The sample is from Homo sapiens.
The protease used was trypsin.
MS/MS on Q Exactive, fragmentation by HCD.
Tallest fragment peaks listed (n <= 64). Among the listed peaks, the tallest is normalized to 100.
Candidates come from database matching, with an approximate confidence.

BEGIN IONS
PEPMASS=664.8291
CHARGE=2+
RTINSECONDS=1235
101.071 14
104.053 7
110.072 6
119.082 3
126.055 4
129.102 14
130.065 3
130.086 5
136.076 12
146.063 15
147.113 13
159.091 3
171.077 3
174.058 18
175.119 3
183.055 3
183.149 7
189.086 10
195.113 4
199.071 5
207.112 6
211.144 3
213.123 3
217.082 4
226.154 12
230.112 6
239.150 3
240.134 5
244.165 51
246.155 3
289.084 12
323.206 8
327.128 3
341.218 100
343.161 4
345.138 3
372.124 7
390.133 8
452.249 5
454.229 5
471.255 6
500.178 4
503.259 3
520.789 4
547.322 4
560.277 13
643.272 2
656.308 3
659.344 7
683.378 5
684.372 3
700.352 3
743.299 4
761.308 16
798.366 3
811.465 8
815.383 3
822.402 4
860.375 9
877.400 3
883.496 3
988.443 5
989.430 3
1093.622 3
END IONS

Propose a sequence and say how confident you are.
* (+42.01)-MDTQKDVQPPK	99%

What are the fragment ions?
y3 = 341.218; y2 = 244.165; b1 = 174.058; b6 = 761.308; a1 = 146.063; y1-H2O = 129.102; Q immonium = 101.071; y1 = 147.113; b2 = 289.084; y2-H2O = 226.154; internal DT-CO = 189.086; b7 = 860.375; b3 = 390.133; y3-H2O = 323.206; y7 = 811.465; b3-H2O = 372.124; M immonium = 104.053; internal QKDV = 471.255; internal TQ = 230.112; y4-NH3 = 452.249; b8 = 988.443; internal DT-H2O = 199.071; y1-NH3 = 130.086; internal DVQ = 343.161; b6-H2O = 743.299; internal DT = 217.082; y9^2 = 520.789; internal PP = 195.113; b4-H2O = 500.178; internal DTQ-H2O = 327.128; internal DTQ = 345.138; precursor-NH3^2 = 656.308

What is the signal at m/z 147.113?
For m/z 147.113, the assignment is y1: the last residue (K), charge 1+.

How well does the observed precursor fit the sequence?
The computed m/z is 664.8294; the error is therefore -0.4 ppm.

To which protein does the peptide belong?
DNA-directed RNA polymerases I, II, and III subunit RPABC4 (POLR2K, P53803), residues 1 to 11.

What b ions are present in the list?
b1, b2, b3, b6, b7 and b8.